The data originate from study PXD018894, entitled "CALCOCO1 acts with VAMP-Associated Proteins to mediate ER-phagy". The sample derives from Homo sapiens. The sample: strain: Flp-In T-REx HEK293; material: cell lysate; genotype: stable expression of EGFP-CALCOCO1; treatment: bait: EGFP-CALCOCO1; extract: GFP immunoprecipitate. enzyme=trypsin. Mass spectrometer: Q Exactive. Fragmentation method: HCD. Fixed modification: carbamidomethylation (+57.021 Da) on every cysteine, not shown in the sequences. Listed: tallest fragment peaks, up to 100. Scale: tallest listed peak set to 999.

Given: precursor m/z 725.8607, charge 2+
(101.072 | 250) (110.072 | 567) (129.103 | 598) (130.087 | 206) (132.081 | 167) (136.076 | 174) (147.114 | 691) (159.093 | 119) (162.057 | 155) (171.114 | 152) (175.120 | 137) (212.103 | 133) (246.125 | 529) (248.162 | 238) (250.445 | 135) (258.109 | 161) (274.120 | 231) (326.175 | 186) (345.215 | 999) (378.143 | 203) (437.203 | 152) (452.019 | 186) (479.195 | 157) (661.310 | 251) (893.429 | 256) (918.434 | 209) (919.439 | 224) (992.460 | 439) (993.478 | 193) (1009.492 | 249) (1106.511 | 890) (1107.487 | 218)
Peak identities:
y(1) 147.11
y(2) 248.16
y(3) 345.22
b(6) 661.31
b(9) 992.46
b(10) 1106.51
y(1)-H2O 129.10
y(1)-NH3 130.09
int NP 212.10
immonium Y 136.08
Leading candidate: GGNRFEPYANPTK, 99%
Mods: none | Formula: C64H95N19O20 | Calculated monoisotopic mass: 1449.7001 Da | Explained intensity: 49% | Bond coverage: 5 of 12 | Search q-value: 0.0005 | Source protein: Heterogeneous nuclear ribonucleoprotein M (HNRNPM, P52272) | Species: Homo sapiens | Residues whose order the peaks leave open: G1-E6, P7-A9